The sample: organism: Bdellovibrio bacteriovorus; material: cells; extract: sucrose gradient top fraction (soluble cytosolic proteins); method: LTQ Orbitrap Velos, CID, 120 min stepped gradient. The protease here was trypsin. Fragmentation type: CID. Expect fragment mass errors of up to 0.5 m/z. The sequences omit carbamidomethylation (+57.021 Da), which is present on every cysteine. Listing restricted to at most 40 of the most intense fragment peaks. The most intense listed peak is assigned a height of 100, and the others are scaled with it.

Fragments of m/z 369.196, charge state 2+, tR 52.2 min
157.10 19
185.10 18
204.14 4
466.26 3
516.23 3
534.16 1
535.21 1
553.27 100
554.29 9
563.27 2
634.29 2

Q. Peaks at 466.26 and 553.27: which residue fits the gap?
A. Subtraction gives 87.01, which matches the residue mass of serine (S) (87.03).

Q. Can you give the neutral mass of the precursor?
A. In daltons, 736.377, from (m/z − 1.00728) × 2.

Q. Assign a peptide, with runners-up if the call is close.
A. AISFDGK
Match confidence: 98%

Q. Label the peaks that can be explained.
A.
mz,ion
553.27,y_5
157.10,a_2
185.10,b_2
554.29,y_5 13C
204.14,y_2
466.26,y_4
516.23,b_5-H2O
535.21,y_5-H2O
534.16,b_5